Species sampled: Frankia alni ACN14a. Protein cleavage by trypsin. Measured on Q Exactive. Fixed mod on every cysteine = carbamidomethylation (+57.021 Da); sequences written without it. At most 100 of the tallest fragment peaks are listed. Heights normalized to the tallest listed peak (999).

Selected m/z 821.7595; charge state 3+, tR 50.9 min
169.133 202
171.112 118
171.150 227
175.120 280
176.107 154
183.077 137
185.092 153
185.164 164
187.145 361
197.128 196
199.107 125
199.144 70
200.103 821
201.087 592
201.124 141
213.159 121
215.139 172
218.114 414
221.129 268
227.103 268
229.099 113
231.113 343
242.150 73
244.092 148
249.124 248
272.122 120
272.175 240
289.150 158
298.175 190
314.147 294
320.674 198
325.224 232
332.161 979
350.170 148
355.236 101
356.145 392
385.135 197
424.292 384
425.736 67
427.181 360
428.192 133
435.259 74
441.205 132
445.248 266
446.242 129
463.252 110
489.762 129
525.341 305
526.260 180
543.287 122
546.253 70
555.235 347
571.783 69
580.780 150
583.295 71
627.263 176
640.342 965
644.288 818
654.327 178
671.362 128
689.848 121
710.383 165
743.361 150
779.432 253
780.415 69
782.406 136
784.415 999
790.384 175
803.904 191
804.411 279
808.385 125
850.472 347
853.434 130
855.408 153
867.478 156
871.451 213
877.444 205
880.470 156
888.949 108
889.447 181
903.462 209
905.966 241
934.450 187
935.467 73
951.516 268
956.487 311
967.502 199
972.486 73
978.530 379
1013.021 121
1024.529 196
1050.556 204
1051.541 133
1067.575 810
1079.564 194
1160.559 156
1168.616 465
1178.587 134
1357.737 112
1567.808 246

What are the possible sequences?
FTTIGGSGSLSTSVTPVKVPEEAQA (confidence 99%)

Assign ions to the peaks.
| m/z | ion |
|---|---|
| 218.114 | y2 |
| 289.150 | y3 |
| 644.288 | y6 |
| 743.361 | y7 |
| 871.451 | y8 |
| 1067.575 | y10 |
| 1168.616 | y11 |
| 972.486 | y20^2+ |
| 249.124 | b2 |
| 350.170 | b3 |
| 463.252 | b4 |
| 808.385 | b9 |
| 200.103 | y2-H2O |
| 201.087 | y2-NH3 |
| 272.122 | y3-NH3 |
| 627.263 | y6-NH3 |
| 853.434 | y8-H2O |
| 1050.556 | y10-NH3 |
| 935.467 | y19-NH3^2+ |
| 231.113 | b2-H2O |
| 332.161 | b3-H2O |
| 445.248 | b4-H2O |
| 790.384 | b9-H2O |
| 903.462 | b10-H2O |
| 1079.564 | b22-NH3^2+ |
| 221.129 | a2 |
| 435.259 | a4 |
| 298.175 | internal-VTP |
| 325.224 | internal-PVK |
| 356.145 | internal-PEE |
| 424.292 | internal-PVKV |
| 427.181 | internal-PEEA |